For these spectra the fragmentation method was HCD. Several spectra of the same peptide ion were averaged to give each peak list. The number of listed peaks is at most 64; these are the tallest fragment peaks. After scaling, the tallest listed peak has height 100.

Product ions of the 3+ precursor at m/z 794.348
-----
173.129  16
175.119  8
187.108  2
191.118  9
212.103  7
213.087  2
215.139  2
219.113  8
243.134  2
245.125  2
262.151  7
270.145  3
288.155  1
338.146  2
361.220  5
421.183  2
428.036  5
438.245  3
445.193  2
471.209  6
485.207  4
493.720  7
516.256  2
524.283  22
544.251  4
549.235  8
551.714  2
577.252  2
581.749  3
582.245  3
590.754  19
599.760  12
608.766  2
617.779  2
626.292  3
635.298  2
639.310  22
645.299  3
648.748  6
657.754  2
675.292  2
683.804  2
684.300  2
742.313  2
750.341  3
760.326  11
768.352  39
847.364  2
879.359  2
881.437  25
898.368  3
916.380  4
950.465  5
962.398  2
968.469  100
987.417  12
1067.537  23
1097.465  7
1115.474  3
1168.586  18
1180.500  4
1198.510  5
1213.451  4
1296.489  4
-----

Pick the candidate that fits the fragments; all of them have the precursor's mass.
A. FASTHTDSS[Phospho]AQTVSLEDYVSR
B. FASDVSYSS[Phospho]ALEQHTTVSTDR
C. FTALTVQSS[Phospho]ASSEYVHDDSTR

A = FASTHTDSS[Phospho]AQTVSLEDYVSR. The b and y ion matches total 17 for A, 3 for B and 2 for C.

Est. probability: 90%
Could also be: FASTHTDS[Phospho]SAQTVSLEDYVSR (prob. 10%)
Peak identities, taking the likeliest candidate: 175.119 -> y(1), 262.151 -> y(2), 361.220 -> y(3), 524.283 -> y(4), 639.310 -> y(5), 768.352 -> y(6), 881.437 -> y(7), 968.469 -> y(8), 1067.537 -> y(9), 1168.586 -> y(10), 219.113 -> b(2), 544.251 -> b(5), 645.299 -> b(6), 760.326 -> b(7), 847.364 -> b(8), 1213.451 -> b(11), 657.754 -> b(12)++, 245.125 -> y(2)-NH3, 750.341 -> y(6)-H2O, 950.465 -> y(8)-H2O, 742.313 -> b(7)-H2O, 916.380 -> b(9)-H3PO4, 987.417 -> b(10)-H3PO4, 1115.474 -> b(11)-H3PO4, 1296.489 -> b(12)-H2O, 608.766 -> b(12)-H3PO4++, 648.748 -> b(12)-H2O++, 191.118 -> a(2), 516.256 -> a(5), 187.108 -> int. VS, 215.139 -> int. LE-CO, 243.134 -> int. LE, 270.145 -> int. TVS-H2O, 288.155 -> int. TVS, 445.193 -> int. SLED